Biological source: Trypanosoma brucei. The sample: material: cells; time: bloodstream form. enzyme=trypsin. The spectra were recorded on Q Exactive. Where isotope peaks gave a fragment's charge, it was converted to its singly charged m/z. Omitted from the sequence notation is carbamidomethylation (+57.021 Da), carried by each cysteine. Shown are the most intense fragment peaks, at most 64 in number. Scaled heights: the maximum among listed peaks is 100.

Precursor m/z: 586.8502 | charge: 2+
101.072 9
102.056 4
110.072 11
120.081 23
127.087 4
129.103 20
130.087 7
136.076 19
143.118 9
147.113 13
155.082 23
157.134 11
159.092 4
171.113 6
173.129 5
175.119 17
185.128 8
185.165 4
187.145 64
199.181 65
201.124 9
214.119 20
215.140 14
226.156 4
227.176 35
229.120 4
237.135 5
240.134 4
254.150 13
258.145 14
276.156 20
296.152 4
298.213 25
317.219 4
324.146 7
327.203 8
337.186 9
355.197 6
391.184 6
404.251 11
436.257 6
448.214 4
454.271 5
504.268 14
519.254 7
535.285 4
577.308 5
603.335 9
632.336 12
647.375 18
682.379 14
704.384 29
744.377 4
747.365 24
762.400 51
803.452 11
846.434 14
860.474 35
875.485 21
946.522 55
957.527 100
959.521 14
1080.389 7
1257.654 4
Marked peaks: {"147.113": "y1 +K", "317.219": "y3 +GI", "404.251": "y4 +S", "647.375": "y7 +GSV", "762.400": "y8 +N(+0.98)", "875.485": "y9 +L", "946.522": "y10 +A", "227.176": "b2 +II", "298.213": "b3 +A", "129.103": "y1-H2O", "130.087": "y1-NH3", "199.181": "a2", "240.134": "SGI-H2O internal", "258.145": "SGI internal"}
Candidate sequences: {"IIALN(+0.98)GSVSGIK": "almost certain, 99%"}
PTMs: deamidation on N5
Intensity explained: 34%
Backbone bonds with an ion: 7 of 11
From protein: Ribonucleoside-diphosphate reductase large subunit (RNR1, O15909)
Observed mass: 1171.686 Da
Order not shown by the fragments: G6-V8, G10-I11